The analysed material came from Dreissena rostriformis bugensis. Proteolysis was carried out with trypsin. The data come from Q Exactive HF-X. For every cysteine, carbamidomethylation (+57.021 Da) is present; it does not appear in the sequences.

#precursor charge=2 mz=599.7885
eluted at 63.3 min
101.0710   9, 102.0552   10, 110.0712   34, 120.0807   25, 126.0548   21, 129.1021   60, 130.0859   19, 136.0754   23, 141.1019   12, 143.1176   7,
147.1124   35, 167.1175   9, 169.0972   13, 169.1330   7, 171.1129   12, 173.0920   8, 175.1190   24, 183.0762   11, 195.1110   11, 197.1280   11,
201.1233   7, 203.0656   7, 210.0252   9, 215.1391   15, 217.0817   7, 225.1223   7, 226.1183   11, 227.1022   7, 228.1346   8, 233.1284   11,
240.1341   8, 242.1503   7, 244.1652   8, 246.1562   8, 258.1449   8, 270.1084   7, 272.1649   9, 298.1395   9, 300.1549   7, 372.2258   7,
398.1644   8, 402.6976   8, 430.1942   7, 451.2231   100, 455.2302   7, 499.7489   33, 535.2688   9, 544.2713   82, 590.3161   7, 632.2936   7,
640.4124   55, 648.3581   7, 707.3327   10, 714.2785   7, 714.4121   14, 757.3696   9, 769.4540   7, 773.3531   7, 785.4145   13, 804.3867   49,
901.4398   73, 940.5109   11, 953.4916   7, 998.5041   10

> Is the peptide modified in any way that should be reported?
Affirmative: acetylation on the N-terminus.

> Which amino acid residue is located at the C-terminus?
That is lysine (K).

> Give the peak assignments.
102.0552	a1
129.1021	y1-H2O
130.0859	y1-NH3
136.0754	immonium Y
141.1019	int. AP-CO
147.1124	y1
167.1175	int. PP-CO
169.0972	int. AP
173.0920	a2
183.0762	b2-H2O
195.1110	int. PP
258.1449	y2-H2O
298.1395	b3
398.1644	int. PGNE
402.6976	y7^2
430.1942	y4-NH3
451.2231	y8^2
455.2302	int. PPPY
499.7489	y9^2
535.2688	y10^2
544.2713	y5
707.3327	y6
804.3867	y7
901.4398	y8

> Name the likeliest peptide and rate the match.
[Acetyl]-SAPPPYPGNEK (prob. 99%)

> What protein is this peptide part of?
LITAF domain-containing protein (DPMN_030020, A0A9D4RHN4, Dreissena polymorpha), residues 2 to 12 (other genes whose proteins hold it: 3).